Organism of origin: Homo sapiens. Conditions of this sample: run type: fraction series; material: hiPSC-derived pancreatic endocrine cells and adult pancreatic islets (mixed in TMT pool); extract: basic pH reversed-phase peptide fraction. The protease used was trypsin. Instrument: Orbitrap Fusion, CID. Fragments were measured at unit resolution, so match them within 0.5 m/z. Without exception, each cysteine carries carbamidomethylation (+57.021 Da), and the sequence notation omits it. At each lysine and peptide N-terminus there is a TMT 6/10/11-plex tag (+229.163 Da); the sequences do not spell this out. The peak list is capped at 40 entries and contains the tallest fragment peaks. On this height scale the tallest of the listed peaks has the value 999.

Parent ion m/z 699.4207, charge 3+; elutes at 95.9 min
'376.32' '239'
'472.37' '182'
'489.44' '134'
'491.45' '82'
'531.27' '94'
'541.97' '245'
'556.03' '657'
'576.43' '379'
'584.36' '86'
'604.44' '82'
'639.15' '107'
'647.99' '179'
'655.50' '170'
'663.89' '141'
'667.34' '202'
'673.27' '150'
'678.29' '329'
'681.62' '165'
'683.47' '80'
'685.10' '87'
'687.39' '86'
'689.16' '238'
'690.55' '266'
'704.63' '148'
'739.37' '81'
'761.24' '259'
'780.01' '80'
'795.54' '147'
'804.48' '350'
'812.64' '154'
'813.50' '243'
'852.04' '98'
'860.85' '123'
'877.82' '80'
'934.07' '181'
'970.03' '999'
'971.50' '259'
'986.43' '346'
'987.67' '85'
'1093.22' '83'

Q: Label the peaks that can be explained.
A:
  556.03 b8^2
  576.43 y3
  804.48 b13^2
  761.24 b12^2
  376.32 y1
  472.37 b2
  647.99 b10^2
  704.63 b11^2
  795.54 b13-18^2
  489.44 y2
  852.04 b14-18^2
  491.45 b7^2
  604.44 b9^2
  877.82 y14^2

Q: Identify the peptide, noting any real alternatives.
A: {"LEQRPAGEPSLLSIK": "99%"}

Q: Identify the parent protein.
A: Mitogen-activated protein kinase kinase kinase 4 (MAP3K4, Q9Y6R4), residues 635 to 649.

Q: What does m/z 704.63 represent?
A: The annotation at m/z 704.63 is b11^2, which stands for the first 11 residues (LEQRPAGEPSL), charge 2+.

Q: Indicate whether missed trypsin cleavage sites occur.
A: Missed sites: 0.

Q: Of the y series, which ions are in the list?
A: y1, y2, y3 and y14.